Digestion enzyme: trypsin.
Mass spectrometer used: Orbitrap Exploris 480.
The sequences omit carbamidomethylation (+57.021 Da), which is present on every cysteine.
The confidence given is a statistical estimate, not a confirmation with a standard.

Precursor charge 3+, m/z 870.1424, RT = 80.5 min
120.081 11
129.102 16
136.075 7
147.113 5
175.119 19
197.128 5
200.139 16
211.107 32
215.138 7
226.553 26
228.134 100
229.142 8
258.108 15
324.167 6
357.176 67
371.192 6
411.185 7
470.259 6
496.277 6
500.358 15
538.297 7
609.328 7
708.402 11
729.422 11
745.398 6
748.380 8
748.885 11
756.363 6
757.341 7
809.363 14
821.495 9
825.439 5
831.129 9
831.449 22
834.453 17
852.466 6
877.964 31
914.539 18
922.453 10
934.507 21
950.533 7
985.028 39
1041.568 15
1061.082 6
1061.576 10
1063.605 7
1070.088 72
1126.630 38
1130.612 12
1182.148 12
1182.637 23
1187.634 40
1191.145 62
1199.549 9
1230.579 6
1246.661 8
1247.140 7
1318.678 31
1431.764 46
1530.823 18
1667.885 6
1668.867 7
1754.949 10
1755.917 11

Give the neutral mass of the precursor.
2607.405 Da [(m/z − 1.00728) × 3].

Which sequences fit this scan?
VQELGLTISHVLMGSEGKNDVIIR, probability 0.99

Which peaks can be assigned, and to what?
b2 228.13 | y20++ 1070.09 | b3 357.18 | y22++ 1191.15 | y13 1431.76 | y11 1187.63 | y18++ 985.03 | y21++ 1126.63 | b2-NH3 211.11 | y12 1318.68 | y16++ 877.96 | y22-NH3++ 1182.64 | y17++ 934.51 | y1 175.12 | y14 1530.82 | y8 914.54 | y15++ 834.45 | a2 200.14 | int(QE) 258.11 | y19++ 1041.57 | y4 500.36 | y22-H2O++ 1182.15 | y10 1130.61 | y6 729.42 | b10-NH3 1061.58 | y23-NH3++ 1246.66 | int(LT) 215.14 | y15 1667.89 | int(QEL) 371.19 | y20-H2O++ 1061.08 | int(SHV) 324.17 | b4 470.26 | y15-H2O++ 825.44 | int(LT-H2O) 197.13

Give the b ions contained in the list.
b2, b3 and b4.

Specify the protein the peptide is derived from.
Probable septum site-determining protein MinC (minC, H9UD30), residues 66 to 89.